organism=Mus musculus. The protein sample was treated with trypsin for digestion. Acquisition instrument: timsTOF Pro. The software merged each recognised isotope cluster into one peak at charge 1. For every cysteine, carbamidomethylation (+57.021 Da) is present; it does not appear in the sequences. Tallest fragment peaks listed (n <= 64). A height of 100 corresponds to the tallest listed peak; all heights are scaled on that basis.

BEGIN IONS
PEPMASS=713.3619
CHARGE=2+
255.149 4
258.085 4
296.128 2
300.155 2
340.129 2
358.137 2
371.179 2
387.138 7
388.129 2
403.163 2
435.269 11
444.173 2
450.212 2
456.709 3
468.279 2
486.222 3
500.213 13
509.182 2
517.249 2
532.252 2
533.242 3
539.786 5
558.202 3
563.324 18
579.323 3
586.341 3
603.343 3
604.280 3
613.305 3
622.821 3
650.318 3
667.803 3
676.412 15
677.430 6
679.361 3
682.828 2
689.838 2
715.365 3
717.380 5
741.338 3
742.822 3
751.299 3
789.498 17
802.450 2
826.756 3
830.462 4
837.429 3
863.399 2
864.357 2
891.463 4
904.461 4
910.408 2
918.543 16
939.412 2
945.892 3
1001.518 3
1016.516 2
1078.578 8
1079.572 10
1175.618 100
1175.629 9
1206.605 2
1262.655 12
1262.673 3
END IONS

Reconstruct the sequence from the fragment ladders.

A neutral mass of 1424.709 Da follows from the precursor at m/z 713.3619 with charge 2+.

y-ion ladder, read starting at the C-terminus, from H2O plus a proton (19.018):
y 435.269: +416.251 = a stretch that the mass alone does not identify
y 563.324: +128.055 = Q
y 676.412: +113.088 = L/I
y 789.498: +113.086 = L/I
y 918.543: +129.045 = E
y 1078.578: +160.035 = C(+57.02)
y 1175.629: +97.051 = P
y 1262.655: +87.026 = S
Gap from the last y ion to MH+: 163.06 = Y

The steps fix YSPCELLQ<gap 416.251>, where a mass stands for residues that they leave open. Mass does not tell L from I, so L stands for either.

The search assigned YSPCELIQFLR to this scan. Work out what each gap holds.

FLR weighs 416.254, for the gap of 416.251.
Whole peptide: calculated 1424.712 Da, measured 1424.709.

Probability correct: 99%
Annotation:
y3	435.269
y4	563.324
y5	676.412
y6	789.498
y7	918.543
y8	1078.578
y8++	539.786
y9	1175.629
y10	1262.655
b7	863.399
y10-H2O++	622.821
internal CEL	403.163
internal PCELI	613.305
y8 13C	1079.572